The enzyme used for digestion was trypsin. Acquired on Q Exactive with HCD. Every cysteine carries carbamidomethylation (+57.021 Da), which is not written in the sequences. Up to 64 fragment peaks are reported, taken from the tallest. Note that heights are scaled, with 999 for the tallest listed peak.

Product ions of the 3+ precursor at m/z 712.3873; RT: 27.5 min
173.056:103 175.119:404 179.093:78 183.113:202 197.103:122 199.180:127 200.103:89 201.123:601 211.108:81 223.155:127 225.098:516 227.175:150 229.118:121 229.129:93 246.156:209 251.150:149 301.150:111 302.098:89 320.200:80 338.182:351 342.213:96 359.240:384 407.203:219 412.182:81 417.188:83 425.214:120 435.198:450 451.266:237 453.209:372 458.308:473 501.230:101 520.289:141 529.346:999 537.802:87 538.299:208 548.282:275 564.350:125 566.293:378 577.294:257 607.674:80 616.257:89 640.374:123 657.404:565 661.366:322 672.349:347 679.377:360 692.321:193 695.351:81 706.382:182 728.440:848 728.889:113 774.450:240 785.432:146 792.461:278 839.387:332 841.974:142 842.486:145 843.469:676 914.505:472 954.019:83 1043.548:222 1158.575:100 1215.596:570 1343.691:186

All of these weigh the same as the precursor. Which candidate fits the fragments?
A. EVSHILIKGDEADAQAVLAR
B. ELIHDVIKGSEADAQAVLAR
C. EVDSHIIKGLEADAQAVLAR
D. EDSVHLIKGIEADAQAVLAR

A, which is EVSHILIKGDEADAQAVLAR. Count of matched b and y ions: 23 for A, 10 for B, 12 for C and 10 for D.

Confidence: 0.99
Peaks accounted for:
173.056  int. GD
175.119  y1
197.103  int. SH-CO
199.180  int. IL-CO
200.103  int. AQ
201.123  a2
211.108  b2-H2O
223.155  int. HI-CO
225.098  int. SH
227.175  int. IL
229.118  b2
229.129  y2-NH3
246.156  y2
251.150  int. HI
301.150  int. KGD
302.098  int. GDE
338.182  int. SHI
342.213  y3-NH3
359.240  y3
425.214  a4
435.198  b4-H2O
451.266  int. SHIL
453.209  b4
458.308  y4
529.346  y5
537.802  b10-H2O++
538.299  a5
548.282  b5-H2O
566.293  b5
640.374  y6-NH3
657.404  y6
661.366  b6-H2O
672.349  y13++
679.377  b6
695.351  b13-H2O++
706.382  precursor-H2O+++
728.440  y7
728.889  y14++
774.450  b7-H2O
785.432  y15++
792.461  b7
841.974  y16++
843.469  y8
914.505  y9
954.019  y18++
1043.548  y10
1158.575  y11
1215.596  y12
1343.691  y13